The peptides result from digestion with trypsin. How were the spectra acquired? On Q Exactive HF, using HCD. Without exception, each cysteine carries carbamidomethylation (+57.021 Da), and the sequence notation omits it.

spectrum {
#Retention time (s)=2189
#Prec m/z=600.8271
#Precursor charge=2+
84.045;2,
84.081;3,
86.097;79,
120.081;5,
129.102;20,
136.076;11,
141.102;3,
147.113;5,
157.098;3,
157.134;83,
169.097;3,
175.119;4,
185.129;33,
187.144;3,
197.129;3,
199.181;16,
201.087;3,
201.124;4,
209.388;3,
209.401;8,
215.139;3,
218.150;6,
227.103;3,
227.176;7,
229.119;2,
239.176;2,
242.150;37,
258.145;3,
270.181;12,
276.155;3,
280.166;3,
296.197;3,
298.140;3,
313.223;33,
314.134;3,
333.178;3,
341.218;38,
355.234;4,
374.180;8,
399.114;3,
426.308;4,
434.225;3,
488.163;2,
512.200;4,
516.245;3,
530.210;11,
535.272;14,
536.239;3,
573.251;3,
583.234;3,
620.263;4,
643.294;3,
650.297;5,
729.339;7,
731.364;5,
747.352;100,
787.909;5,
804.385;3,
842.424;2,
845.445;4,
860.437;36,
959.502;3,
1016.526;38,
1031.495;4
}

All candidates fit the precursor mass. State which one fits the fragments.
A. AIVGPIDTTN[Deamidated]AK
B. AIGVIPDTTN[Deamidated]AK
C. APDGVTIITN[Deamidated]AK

The peptide is AIGVIPDTTN[Deamidated]AK (B).

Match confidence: 0.99
Fragment matches: 84.081 (K-NH3 immonium), 86.097 (L/I immonium), 129.102 (y1-H2O), 147.113 (y1), 157.098 (int GV), 157.134 (a2), 185.129 (b2), 201.124 (y2-NH3), 218.150 (y2), 242.150 (b3), 270.181 (int IGV), 313.223 (a4), 314.134 (int PDT), 333.178 (y3), 341.218 (b4), 374.180 (y7^2), 434.225 (y4), 530.210 (int PDTTN[Deamidated]), 535.272 (y5), 650.297 (y6), 729.339 (y7-H2O), 747.352 (y7), 842.424 (y8-H2O), 860.437 (y8), 959.502 (y9), 1016.526 (y10)